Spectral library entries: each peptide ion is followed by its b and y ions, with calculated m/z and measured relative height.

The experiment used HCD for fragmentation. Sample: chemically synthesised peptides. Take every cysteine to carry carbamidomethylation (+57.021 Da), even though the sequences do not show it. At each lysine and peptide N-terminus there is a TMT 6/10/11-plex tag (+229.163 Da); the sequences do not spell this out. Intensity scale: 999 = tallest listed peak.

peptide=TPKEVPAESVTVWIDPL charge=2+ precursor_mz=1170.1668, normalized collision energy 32
mz = 1696.99, I = 70, id = b12;
mz = 1597.92, I = 50, id = b11;
mz = 1397.80, I = 30, id = b9;
mz = 1310.77, I = 40, id = b8;
mz = 1056.09, I = 360, id = b15^2;
mz = 1013.64, I = 200, id = b5;
mz = 998.58, I = 90, id = b14^2;
mz = 942.53, I = 180, id = y8;
mz = 942.04, I = 240, id = b13^2;
mz = 914.57, I = 80, id = b4;
mz = 849.00, I = 729, id = b12^2;
mz = 799.46, I = 999, id = b11^2;
mz = 748.94, I = 410, id = b10^2;
mz = 699.41, I = 190, id = b9^2;
mz = 655.89, I = 140, id = b8^2;
mz = 344.18, I = 140, id = y3;
mz = 331.22, I = 70, id = b1;
mz = 229.15, I = 340, id = y2

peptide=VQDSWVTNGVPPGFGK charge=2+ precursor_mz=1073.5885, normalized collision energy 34
mz = 1315.68, I = 140, id = b10;
mz = 1216.62, I = 100, id = b9;
mz = 1202.67, I = 20, id = y10;
mz = 1159.59, I = 30, id = b8;
mz = 1101.63, I = 10, id = y9;
mz = 1045.55, I = 50, id = b7;
mz = 987.58, I = 70, id = y8;
mz = 944.50, I = 120, id = b6;
mz = 930.56, I = 30, id = y7;
mz = 845.44, I = 120, id = b5;
mz = 831.49, I = 999, id = y6;
mz = 734.44, I = 130, id = y5;
mz = 659.36, I = 80, id = b4;
mz = 637.39, I = 50, id = y4;
mz = 580.37, I = 30, id = y3;
mz = 572.32, I = 200, id = b3;
mz = 457.30, I = 40, id = b2;
mz = 433.30, I = 70, id = y2;
mz = 376.28, I = 70, id = y1;
mz = 329.24, I = 70, id = b1

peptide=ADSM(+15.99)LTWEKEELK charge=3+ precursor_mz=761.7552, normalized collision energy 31
mz = 954.49, I = 37, id = b12^2;
mz = 934.52, I = 74, id = y11^2;
mz = 897.95, I = 37, id = b11^2;
mz = 833.43, I = 37, id = b10^2;
mz = 760.94, I = 999, id = y8^2;
mz = 747.45, I = 37, id = y4;
mz = 710.42, I = 74, id = y7^2;
mz = 618.40, I = 37, id = y3;
mz = 617.38, I = 37, id = y6^2;
mz = 552.86, I = 111, id = y5^2;
mz = 489.36, I = 37, id = y2;
mz = 416.23, I = 111, id = b2;
mz = 376.28, I = 222, id = y1